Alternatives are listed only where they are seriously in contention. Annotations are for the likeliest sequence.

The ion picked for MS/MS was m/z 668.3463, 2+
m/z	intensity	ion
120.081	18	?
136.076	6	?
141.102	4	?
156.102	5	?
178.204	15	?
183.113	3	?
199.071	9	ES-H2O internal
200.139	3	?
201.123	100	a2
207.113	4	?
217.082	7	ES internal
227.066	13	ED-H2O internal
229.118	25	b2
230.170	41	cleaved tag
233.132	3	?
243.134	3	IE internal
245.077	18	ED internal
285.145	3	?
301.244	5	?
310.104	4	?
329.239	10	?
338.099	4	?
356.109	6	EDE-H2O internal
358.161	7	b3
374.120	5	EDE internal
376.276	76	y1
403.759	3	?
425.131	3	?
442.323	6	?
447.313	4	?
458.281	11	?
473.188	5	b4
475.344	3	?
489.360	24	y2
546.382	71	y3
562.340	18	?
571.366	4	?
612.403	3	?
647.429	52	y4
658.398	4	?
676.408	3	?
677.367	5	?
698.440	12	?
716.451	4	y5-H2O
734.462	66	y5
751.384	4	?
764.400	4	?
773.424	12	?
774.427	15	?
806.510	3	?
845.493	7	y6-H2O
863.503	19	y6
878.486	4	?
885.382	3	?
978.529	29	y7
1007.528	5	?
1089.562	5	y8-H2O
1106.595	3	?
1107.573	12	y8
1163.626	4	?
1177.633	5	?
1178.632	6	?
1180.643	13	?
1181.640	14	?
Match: DIEDESTGLK[TMT6plex]
Estimated probability: 99%
Mods: a TMT 6/10/11-plex tag on K10
Theoretical neutral mass: 1334.6768 Da
Mass error: +0.9 ppm
Share of listed intensity explained: 69%
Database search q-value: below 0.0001
Precursor neutral mass: 1334.678 Da
Residues the ladder does not order: D1-I2

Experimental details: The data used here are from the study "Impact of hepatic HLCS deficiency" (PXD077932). The sample was prepared from Mus musculus. Peptides were produced with trypsin as the protease. MS instrument: Orbitrap Fusion Lumos | fragmentation: HCD.